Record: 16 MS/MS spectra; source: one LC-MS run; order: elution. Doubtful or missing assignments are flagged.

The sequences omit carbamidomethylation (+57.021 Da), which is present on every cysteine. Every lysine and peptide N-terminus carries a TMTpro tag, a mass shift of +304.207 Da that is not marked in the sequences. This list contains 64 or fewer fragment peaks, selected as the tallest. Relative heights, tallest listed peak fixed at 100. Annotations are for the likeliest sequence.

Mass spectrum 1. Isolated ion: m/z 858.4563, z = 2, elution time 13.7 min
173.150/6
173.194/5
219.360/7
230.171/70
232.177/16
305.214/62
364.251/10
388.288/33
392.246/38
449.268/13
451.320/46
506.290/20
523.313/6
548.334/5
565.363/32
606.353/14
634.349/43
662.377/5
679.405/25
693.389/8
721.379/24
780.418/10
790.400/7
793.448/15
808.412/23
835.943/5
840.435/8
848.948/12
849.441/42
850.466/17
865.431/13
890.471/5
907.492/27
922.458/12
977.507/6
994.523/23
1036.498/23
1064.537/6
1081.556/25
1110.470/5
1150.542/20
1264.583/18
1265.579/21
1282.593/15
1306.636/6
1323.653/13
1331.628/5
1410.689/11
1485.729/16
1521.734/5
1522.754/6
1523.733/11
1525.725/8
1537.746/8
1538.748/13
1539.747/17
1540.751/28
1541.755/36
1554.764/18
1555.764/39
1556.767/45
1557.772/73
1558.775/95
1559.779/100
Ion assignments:
* 451.32 = y1 +K
* 565.36 = y2 +N
* 679.41 = y3 +N
* 793.45 = y4 +N
* 850.47 = y5 +G
* 907.49 = y6 +G
* 994.52 = y7 +S
* 1081.56 = y8 +S
* 1323.65 = y11 +GGQ
* 392.25 = b1 +S
* 449.27 = b2 +G
* 506.29 = b3 +G
* 634.35 = b4 +Q
* 721.38 = b5 +S
* 808.41 = b6 +S
* 865.43 = b7 +G
* 922.46 = b8 +G
* 1036.50 = b9 +N
* 1150.54 = b10 +N
* 1264.58 = b11 +N
* 548.33 = y2-NH3
* 662.38 = y3-NH3
* 890.47 = y6-NH3
* 1064.54 = y8-NH3
* 1306.64 = y11-NH3
* 790.40 = b6-H2O
* 364.25 = a1
* 606.35 = a4
* 693.39 = a5
* 780.42 = a6
* 848.95 = p-H2O++
* 849.44 = p-NH3++
* 305.21 = tag ion
* 1265.58 = b11 13C
Suggested sequence: SGGQSSGGNNNK at M+1
Conf.: 0.99
Modifications: only the fixed ones
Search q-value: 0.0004
Stretches of unproven order: none

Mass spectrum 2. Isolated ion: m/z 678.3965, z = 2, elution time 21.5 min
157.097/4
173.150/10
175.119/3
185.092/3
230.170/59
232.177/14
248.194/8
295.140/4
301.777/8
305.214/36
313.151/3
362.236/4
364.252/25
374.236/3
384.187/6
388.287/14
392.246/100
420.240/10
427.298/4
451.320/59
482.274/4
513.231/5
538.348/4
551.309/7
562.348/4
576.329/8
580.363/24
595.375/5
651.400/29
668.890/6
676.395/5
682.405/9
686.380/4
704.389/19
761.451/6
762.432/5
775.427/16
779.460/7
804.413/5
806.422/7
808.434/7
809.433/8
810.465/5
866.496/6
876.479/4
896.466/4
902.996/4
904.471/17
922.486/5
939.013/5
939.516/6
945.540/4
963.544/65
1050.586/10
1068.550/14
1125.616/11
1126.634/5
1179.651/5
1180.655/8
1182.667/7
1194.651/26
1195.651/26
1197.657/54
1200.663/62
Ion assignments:
* 451.32 = y1 +K
* 580.36 = y2 +E
* 651.40 = y3 +A
* 779.46 = y4 +Q
* 866.50 = y5 +S
* 963.54 = y6 +P
* 482.27 = y6++
* 392.25 = b1 +S
* 576.33 = b3 +PS
* 704.39 = b4 +Q
* 775.43 = b5 +A
* 904.47 = b6 +E
* 562.35 = y2-H2O
* 761.45 = y4-H2O
* 762.43 = y4-NH3
* 945.54 = y6-H2O
* 686.38 = b4-H2O
* 364.25 = a1
* 676.40 = a4
* 876.48 = a6
* 668.89 = p-H2O++
* 157.10 = int. PS-CO
* 185.09 = int. PS
* 295.14 = int. PSQ-H2O
* 313.15 = int. PSQ
* 384.19 = int. PSQA
* 513.23 = int. PSQAE
* 305.21 = tag ion
Suggested sequence: SPSQAEK at M+1
Conf.: 0.99
Modifications: only the fixed ones
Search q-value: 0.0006
Stretches of unproven order: none

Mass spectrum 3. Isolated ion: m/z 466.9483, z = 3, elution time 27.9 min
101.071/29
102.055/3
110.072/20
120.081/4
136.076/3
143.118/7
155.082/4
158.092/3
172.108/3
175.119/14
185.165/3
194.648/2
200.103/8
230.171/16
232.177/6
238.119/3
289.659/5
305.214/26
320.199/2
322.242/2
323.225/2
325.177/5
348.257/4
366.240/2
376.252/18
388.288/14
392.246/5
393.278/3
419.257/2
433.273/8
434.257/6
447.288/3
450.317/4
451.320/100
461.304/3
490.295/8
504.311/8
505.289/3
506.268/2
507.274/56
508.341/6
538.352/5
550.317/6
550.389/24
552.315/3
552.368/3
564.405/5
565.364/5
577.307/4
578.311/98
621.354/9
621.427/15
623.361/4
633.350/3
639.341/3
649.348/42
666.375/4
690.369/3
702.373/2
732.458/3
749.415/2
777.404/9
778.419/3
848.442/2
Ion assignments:
* 451.32 = y1 +K
* 550.39 = y2 +V
* 621.43 = y3 +A
* 392.25 = b1 +S
* 507.27 = b2 +D
* 578.31 = b3 +A
* 649.35 = b4 +A
* 777.40 = b5 +Q
* 848.44 = b6 +A
* 732.46 = y4-NH3
* 550.32 = a3
* 621.35 = a4
* 749.42 = a5
* 172.11 = int. AQ-CO
* 200.10 = int. AQ
* 101.07 = immonium Q
* 305.21 = tag ion
Suggested sequence: SDAAQAVK at M+1
Conf.: 0.99
Modifications: only the fixed ones
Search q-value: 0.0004
From protein: Chaperone protein ClpB1 (CLPB1, P42730)
Organism: Arabidopsis thaliana
Stretches of unproven order: none

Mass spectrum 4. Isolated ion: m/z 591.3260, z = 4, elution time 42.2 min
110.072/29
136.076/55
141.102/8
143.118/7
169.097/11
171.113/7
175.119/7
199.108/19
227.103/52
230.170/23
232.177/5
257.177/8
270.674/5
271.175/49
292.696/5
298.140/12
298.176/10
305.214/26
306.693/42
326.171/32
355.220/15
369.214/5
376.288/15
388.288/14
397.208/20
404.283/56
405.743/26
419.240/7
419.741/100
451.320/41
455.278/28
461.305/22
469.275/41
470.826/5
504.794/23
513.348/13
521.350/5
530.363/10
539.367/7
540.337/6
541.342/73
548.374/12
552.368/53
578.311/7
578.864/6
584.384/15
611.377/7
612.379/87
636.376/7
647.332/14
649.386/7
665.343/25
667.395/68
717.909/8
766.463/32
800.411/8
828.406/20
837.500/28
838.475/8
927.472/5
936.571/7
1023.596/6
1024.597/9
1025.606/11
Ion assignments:
* 451.32 = y1 +K
* 470.83 = y3++ +GK
* 521.35 = y4++ +T
* 578.86 = y5++ +D
* 636.38 = y6++ +D
* 717.91 = y7++ +Y
* 578.31 = b3 +SEG
* 665.34 = b4 +S
* 828.41 = b5 +Y
* 927.47 = b6 +V
* 647.33 = b4-H2O
* 800.41 = a5
* 136.08 = immonium Y
* 305.21 = tag ion
Suggested sequence: SEGSYVYDDTGKK at M+1
Conf.: 0.90
Modifications: only the fixed ones
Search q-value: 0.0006
Stretches of unproven order: S1-G3, G11-K12

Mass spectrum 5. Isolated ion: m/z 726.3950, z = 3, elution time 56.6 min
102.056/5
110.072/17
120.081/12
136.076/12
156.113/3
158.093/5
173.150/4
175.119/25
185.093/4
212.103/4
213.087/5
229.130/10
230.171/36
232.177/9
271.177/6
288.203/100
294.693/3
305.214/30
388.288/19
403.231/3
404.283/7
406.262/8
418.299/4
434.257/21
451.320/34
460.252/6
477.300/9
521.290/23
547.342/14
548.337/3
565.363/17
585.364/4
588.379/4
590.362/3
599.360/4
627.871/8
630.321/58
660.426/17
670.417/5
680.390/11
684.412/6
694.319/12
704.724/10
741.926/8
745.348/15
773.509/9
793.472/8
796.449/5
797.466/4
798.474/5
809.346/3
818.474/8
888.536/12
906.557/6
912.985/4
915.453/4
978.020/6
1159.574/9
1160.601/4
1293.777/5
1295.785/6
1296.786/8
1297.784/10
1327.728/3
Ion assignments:
* 175.12 = y1 +R
* 288.20 = y2 +L
* 403.23 = y3 +D
* 694.32 = y6 +GSM(+15.99)
* 809.35 = y7 +N(+0.98)
* 406.26 = b1 +T
* 521.29 = b2 +D
* 477.30 = b3++ +K
* 599.36 = b5++ +PF
* 627.87 = b6++ +G
* 684.41 = b7++ +I
* 741.93 = b8++ +N(+0.98)
* 158.09 = y1-NH3
* 271.18 = y2-NH3
* 630.32 = y6-CH4SO
* 745.35 = y7-CH4SO
* 915.45 = y9-CH4SO
* 1159.57 = y11-CH4SO
* 704.72 = p-CH4SO+++
* 120.08 = immonium F
* 305.21 = tag ion
Suggested sequence: TDKPFGIN(+0.98)GSM(+15.99)DLR at M+1
Conf.: 0.90
Modifications: deamidation on N8 and oxidation on M11
Stretches of unproven order: P4-F5, G9-M11

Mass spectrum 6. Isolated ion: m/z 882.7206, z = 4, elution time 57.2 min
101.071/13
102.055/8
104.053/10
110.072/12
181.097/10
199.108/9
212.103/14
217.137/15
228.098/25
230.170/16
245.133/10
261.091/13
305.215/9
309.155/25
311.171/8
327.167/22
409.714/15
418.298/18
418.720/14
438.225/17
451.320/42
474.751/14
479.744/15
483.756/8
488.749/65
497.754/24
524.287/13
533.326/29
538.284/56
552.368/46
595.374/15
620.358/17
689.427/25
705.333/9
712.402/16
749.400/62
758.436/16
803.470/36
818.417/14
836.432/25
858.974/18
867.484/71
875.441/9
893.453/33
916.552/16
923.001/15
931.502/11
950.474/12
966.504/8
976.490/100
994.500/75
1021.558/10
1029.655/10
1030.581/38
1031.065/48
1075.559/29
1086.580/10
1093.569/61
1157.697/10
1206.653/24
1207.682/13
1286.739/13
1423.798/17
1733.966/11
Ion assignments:
* 451.32 = y1 +K
* 552.37 = y2 +T
* 689.43 = y3 +H
* 803.47 = y4 +N
* 916.55 = y5 +I
* 1157.70 = y7 +QL
* 1286.74 = y8 +E
* 1423.80 = y9 +H
* 712.40 = y9++
* 1733.97 = y12 +PNV
* 867.48 = y12++
* 418.30 = b1 +I
* 533.33 = b2 +D
* 620.36 = b3 +S
* 749.40 = b4 +E
* 836.43 = b5 +S
* 893.45 = b6 +G
* 994.50 = b7 +T
* 1093.57 = b8 +V
* 1206.65 = b9 +I
* 858.97 = y12-NH3++
* 923.00 = y13-NH3++
* 1021.56 = y15-H2O++
* 1086.58 = y16-NH3++
* 818.42 = b5-H2O
* 875.44 = b6-H2O
* 976.49 = b7-H2O
* 1075.56 = b8-H2O
* 966.50 = a7
* 181.10 = int. PT-H2O
* 199.11 = int. PT
* 212.10 = int. PN
* 217.14 = int. IM-CO
* 245.13 = int. IM
* 261.09 = int. ME
* 309.16 = int. PTQ-H2O
* 311.17 = int. PNV
* 327.17 = int. PTQ
* 705.33 = int. PNVHEQ
* 101.07 = immonium Q
* 102.06 = immonium E
* 104.05 = immonium M
* 110.07 = immonium H
* 305.22 = tag ion
Suggested sequence: IDSESGTVIMEPTQPNVHEQLINHTK at M+2
Conf.: 0.98
Modifications: only the fixed ones
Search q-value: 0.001
From protein: Eukaryotic translation initiation factor 3 subunit E (TIF3E1, Q9C5Z3)
Organism: Arabidopsis thaliana
Stretches of unproven order: M10-Q14, P15-V17, Q20-L21

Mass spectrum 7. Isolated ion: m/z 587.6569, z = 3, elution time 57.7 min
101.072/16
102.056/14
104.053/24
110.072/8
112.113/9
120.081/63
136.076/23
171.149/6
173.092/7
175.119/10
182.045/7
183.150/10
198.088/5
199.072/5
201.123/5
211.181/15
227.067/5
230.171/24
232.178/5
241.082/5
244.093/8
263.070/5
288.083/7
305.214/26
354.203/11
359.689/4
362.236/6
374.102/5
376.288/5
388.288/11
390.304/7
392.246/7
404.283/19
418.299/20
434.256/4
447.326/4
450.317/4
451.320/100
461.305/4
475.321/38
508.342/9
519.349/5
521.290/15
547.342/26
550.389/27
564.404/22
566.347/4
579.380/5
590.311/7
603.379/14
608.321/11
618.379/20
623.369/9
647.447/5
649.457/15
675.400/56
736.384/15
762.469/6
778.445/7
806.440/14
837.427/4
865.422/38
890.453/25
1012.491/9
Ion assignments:
* 451.32 = y1 +K
* 564.40 = y2 +L
* 418.30 = b1 +L
* 547.34 = b2 +E
* 618.38 = b3 +A
* 675.40 = b4 +G
* 806.44 = b5 +M
* 762.47 = y4-CH4SO
* 390.30 = a1
* 519.35 = a2
* 778.45 = a5
* 101.07 = immonium Q
* 102.06 = immonium E
* 104.05 = immonium M
* 305.21 = tag ion
Suggested sequence: LEAGMQDM(+15.99)LK at M+1
Conf.: 0.95
Modifications: oxidation on M8
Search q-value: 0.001
Stretches of unproven order: Q6-M8

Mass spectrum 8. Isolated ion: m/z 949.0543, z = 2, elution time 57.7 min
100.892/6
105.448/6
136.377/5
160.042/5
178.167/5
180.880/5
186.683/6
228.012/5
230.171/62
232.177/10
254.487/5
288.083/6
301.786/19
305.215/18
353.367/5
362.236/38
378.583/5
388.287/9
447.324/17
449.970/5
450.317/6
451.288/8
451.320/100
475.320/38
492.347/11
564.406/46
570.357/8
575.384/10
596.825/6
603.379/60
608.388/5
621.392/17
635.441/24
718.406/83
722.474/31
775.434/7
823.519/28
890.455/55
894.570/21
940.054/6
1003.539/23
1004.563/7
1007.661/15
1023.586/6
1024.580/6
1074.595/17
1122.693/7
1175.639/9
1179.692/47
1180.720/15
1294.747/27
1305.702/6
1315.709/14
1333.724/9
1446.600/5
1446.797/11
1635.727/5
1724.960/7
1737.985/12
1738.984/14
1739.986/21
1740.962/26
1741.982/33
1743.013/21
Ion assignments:
* 451.32 = y1 +K
* 564.41 = y2 +I
* 635.44 = y3 +A
* 722.47 = y4 +S
* 823.52 = y5 +T
* 1179.69 = y9
* 362.24 = b1 +G
* 475.32 = b2 +L
* 603.38 = b3 +Q
* 718.41 = b4 +N(+0.98)
* 775.43 = b5 +G
* 890.46 = b6 +D
* 1003.54 = b7 +I
* 447.32 = a2
* 575.38 = a3
* 288.08 = int. N(+0.98)GD
* 305.22 = tag ion
Suggested sequence: GLQN(+0.98)GDIATSAIK
Conf.: 0.99
Modifications: deamidation on N4
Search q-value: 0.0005
Stretches of unproven order: none

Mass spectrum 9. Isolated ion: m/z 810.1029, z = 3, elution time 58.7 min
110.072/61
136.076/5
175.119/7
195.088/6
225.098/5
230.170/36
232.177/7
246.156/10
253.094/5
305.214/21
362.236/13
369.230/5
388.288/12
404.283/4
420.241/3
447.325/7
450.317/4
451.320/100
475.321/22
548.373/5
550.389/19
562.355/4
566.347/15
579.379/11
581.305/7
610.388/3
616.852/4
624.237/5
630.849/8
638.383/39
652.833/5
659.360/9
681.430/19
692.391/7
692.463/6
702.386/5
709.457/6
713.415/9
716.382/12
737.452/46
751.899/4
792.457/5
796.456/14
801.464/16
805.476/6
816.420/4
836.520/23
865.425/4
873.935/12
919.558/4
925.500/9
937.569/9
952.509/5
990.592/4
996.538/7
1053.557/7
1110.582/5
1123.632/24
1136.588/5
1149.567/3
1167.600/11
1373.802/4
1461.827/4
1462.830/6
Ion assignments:
* 451.32 = y1 +K
* 550.39 = y2 +V
* 681.43 = y3 +M
* 796.46 = y4 +D
* 925.50 = y5 +E
* 996.54 = y6 +A
* 1110.58 = y7 +N
* 1167.60 = y8 +G
* 652.83 = y9++ +H
* 362.24 = b1 +G
* 475.32 = b2 +I
* 638.38 = b3 +Y
* 737.45 = b4 +V
* 836.52 = b5 +V
* 937.57 = b6 +T
* 1123.63 = b8 +AD
* 630.85 = b9++ +H
* 659.36 = b10++ +G
* 716.38 = b11++ +N
* 751.90 = b12++ +A
* 816.42 = b13++ +E
* 873.94 = b14++ +D
* 919.56 = b6-H2O
* 990.59 = b7-H2O
* 865.43 = b14-NH3++
* 447.33 = a2
* 610.39 = a3
* 709.46 = a4
* 195.09 = int. HG
* 225.10 = int. DH-CO
* 253.09 = int. DH
* 110.07 = immonium H
* 136.08 = immonium Y
* 305.21 = tag ion
Suggested sequence: GIYVVTADHGNAEDMVK at M+1
Conf.: 0.99
Modifications: only the fixed ones
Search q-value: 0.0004
Stretches of unproven order: A7-D8

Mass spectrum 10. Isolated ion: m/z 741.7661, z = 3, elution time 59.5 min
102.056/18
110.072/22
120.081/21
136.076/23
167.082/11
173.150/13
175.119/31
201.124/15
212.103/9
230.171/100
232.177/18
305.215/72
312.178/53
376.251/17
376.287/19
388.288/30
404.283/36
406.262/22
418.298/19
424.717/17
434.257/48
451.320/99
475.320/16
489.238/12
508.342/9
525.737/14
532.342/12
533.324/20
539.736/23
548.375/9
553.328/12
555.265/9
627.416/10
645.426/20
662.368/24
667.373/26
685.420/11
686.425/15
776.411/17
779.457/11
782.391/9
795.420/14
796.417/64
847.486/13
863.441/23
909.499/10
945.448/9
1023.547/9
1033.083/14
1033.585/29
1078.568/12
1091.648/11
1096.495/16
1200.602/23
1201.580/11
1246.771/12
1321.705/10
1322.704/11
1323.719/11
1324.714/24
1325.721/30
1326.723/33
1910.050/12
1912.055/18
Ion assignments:
* 451.32 = y1 +K
* 1246.77 = y5
* 434.26 = b1 +E
* 533.32 = b2 +V
* 662.37 = b3 +E
* 776.41 = b4 +N
* 863.44 = b5 +S
* 406.26 = a1
* 102.06 = immonium E
* 120.08 = immonium F
* 305.22 = tag ion
Suggested sequence: EVENSISEFKK at M+1
Conf.: 0.99
Modifications: only the fixed ones
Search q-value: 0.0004
Stretches of unproven order: S7-K10

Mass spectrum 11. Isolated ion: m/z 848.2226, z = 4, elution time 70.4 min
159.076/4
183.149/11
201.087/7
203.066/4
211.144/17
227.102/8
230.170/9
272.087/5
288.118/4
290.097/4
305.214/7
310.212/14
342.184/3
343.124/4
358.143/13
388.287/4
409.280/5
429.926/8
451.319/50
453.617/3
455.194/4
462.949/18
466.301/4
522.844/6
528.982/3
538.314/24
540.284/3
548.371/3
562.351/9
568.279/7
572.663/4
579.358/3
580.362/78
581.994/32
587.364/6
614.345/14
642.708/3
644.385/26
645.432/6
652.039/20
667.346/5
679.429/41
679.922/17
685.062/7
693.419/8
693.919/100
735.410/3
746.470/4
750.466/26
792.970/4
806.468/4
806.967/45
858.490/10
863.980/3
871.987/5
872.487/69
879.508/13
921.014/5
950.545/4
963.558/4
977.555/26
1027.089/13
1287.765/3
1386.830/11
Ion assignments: none made
Suggested sequence: none found

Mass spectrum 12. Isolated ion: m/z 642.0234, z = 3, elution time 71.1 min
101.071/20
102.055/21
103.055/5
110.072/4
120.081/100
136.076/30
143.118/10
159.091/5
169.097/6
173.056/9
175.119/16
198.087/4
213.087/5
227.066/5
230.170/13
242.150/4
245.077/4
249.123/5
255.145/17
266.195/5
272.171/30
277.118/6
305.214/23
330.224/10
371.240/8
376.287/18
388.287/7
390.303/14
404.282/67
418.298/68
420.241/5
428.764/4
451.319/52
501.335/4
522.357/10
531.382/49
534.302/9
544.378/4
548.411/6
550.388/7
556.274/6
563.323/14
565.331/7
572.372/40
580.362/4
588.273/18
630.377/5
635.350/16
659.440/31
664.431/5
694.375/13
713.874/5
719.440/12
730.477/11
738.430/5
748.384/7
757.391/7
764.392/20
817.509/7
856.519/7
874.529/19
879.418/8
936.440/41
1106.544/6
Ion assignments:
* 175.12 = y1 +R
* 272.17 = y2 +P
* 371.24 = y3 +V
* 534.30 = y4 +Y
* 635.35 = y5 +T
* 764.39 = y6 +E
* 879.42 = y7 +D
* 936.44 = y8 +G
* 1106.54 = y10 +GI
* 418.30 = b1 +I
* 531.38 = b2 +L
* 659.44 = b3 +Q
* 730.48 = b4 +A
* 817.51 = b5 +S
* 874.53 = b6 +G
* 255.15 = y2-NH3
* 856.52 = b6-H2O
* 390.30 = a1
* 173.06 = int. GD
* 227.07 = int. DE-H2O
* 242.15 = int. LQ
* 245.08 = int. DE
* 101.07 = immonium Q
* 102.06 = immonium E
* 136.08 = immonium Y
* 305.21 = tag ion
Suggested sequence: ILQASGIGDETYVPR at M+1
Conf.: 0.99
Modifications: only the fixed ones
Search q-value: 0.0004
Stretches of unproven order: none

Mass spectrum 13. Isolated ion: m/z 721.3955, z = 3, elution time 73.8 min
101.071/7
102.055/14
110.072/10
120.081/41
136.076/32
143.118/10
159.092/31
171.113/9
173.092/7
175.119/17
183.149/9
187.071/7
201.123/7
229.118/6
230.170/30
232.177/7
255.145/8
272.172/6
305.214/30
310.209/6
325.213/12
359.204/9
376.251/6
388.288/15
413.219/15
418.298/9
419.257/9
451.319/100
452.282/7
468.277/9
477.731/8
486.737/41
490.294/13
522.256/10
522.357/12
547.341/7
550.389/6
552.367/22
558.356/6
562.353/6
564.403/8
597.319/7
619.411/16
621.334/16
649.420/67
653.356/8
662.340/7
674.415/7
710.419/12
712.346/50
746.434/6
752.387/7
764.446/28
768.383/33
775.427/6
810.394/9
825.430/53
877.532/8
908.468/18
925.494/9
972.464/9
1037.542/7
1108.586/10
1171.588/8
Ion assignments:
* 451.32 = y1 +K
* 552.37 = y2 +T
* 649.42 = y3 +P
* 325.21 = y3++
* 764.45 = y4 +D
* 877.53 = y5 +I
* 468.28 = b1 +Y
* 597.32 = b2 +E
* 712.35 = b3 +D
* 825.43 = b4 +L
* 972.46 = b5 +M(+15.99)
* 746.43 = y4-H2O
* 908.47 = b5-CH4SO
* 102.06 = immonium E
* 136.08 = immonium Y
* 305.21 = tag ion
Suggested sequence: YEDLM(+15.99)AAGIIDPTK at M+1
Conf.: 0.99
Modifications: oxidation on M5
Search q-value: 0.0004
Stretches of unproven order: A6-I9

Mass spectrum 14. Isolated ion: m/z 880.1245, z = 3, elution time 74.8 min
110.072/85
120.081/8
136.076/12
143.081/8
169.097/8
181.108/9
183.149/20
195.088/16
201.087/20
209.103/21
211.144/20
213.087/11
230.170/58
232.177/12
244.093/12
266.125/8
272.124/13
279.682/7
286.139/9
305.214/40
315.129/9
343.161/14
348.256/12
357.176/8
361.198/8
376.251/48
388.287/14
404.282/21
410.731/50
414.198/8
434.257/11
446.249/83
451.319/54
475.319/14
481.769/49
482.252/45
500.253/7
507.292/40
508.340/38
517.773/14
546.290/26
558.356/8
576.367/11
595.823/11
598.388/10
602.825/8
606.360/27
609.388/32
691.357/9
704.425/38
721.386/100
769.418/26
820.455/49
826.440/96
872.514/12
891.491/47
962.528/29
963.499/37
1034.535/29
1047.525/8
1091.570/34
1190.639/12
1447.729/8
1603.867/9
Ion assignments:
* 451.32 = y1 +K
* 508.34 = y2 +G
* 609.39 = y3 +T
* 769.42 = y4 +C
* 826.44 = y5 +G
* 963.50 = y6 +H
* 482.25 = y6++
* 1034.54 = y7 +A
* 517.77 = y7++
* 602.83 = y9++ +AV
* 1447.73 = y12 +GAD
* 376.25 = b1 +A
* 507.29 = b2 +M
* 606.36 = b3 +V
* 721.39 = b4 +D
* 820.46 = b5 +V
* 891.49 = b6 +A
* 962.53 = b7 +A
* 1091.57 = b8 +E
* 1190.64 = b9 +V
* 348.26 = a1
* 143.08 = int. AA
* 181.11 = int. AH-CO
* 195.09 = int. HG
* 201.09 = int. AE
* 209.10 = int. AH
* 244.09 = int. GAD
* 266.13 = int. AHG
* 272.12 = int. AAE
* 286.14 = int. DVA
* 315.13 = int. GADA
* 343.16 = int. VGAD
* 357.18 = int. DVAA
* 110.07 = immonium H
* 305.21 = tag ion
Suggested sequence: AMVDVAAEVGADAVAHGCTGK at M+1
Conf.: 0.99
Modifications: only the fixed ones
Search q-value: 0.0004
Stretches of unproven order: G10-D12, A13-V14

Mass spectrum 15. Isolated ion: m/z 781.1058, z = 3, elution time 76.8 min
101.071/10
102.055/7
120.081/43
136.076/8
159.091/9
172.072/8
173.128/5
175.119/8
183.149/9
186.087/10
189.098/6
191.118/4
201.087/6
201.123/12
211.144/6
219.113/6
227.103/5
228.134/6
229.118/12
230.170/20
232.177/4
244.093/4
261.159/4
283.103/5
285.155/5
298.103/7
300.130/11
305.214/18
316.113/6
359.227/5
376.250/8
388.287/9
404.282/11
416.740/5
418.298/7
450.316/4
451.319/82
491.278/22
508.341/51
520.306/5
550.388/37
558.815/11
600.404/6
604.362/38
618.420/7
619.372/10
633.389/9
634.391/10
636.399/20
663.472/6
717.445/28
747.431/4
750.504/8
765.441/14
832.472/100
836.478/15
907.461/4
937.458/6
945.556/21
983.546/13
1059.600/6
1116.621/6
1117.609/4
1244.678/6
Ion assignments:
* 451.32 = y1 +K
* 508.34 = y2 +G
* 636.40 = y3 +Q
* 765.44 = y4 +E
* 836.48 = y5 +A
* 983.55 = y6 +F
* 376.25 = b1 +A
* 491.28 = b2 +D
* 604.36 = b3 +L
* 717.45 = b4 +L
* 832.47 = b5 +D
* 945.56 = b6 +I
* 1059.60 = b7 +N
* 1116.62 = b8 +G
* 1244.68 = b9 +Q
* 619.37 = y3-NH3
* 747.43 = y4-H2O
* 172.07 = int. NG
* 186.09 = int. GQ
* 191.12 = int. FA-CO
* 201.09 = int. AE
* 201.12 = int. DL-CO
* 219.11 = int. FA
* 228.13 = int. IN
* 229.12 = int. DL
* 261.16 = int. IF
* 285.16 = int. ING
* 300.13 = int. NGQ
* 101.07 = immonium Q
* 102.06 = immonium E
* 120.08 = immonium F
* 305.21 = tag ion
Suggested sequence: ADLLDINGQIFAEQGK at M+1
Conf.: 0.99
Modifications: only the fixed ones
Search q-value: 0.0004
Stretches of unproven order: none

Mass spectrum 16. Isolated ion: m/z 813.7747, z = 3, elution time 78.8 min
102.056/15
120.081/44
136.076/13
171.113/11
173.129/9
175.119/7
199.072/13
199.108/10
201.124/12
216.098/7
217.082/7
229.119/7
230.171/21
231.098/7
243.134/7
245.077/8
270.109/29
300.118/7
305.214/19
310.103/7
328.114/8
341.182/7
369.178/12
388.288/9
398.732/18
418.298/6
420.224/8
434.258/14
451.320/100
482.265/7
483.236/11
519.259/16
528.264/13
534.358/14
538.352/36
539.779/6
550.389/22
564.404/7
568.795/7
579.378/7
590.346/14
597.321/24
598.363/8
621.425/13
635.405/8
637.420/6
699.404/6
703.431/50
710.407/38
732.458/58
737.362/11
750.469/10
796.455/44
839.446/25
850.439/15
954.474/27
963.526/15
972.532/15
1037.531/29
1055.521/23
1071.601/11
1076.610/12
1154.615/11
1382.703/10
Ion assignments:
* 451.32 = y1 +K
* 699.40 = y3 +TM(+15.99)
* 796.46 = y4 +P
* 398.73 = y4++
* 434.26 = b1 +E
* 597.32 = b2 +Y
* 710.41 = b3 +L
* 839.45 = b4 +E
* 954.47 = b5 +D
* 1055.52 = b6 +T
* 1382.70 = b9 +VID
* 534.36 = y2-CH4SO
* 635.41 = y3-CH4SO
* 732.46 = y4-CH4SO
* 1154.62 = y7-NH3
* 171.11 = int. PT-CO
* 173.13 = int. TV-CO
* 199.07 = int. DT-H2O
* 199.11 = int. PT
* 201.12 = int. TV
* 217.08 = int. DT
* 229.12 = int. ID
* 243.13 = int. LE
* 245.08 = int. ED
* 102.06 = immonium E
* 120.08 = immonium F
* 136.08 = immonium Y
* 305.21 = tag ion
Suggested sequence: EYLEDTVIDFIPTM(+15.99)K at M+1
Conf.: 0.99
Modifications: oxidation on M14
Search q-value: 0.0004
Stretches of unproven order: V7-D9, F10-I11, T13-M14

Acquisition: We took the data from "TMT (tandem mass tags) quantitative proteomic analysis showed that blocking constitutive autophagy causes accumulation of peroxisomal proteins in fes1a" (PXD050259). This sample is of Arabidopsis thaliana origin. The sample: material: seedlings; medium: MS solid medium. The peptides come from proteins digested with trypsin. The spectra come from Q Exactive HF, and fragmentation was by HCD.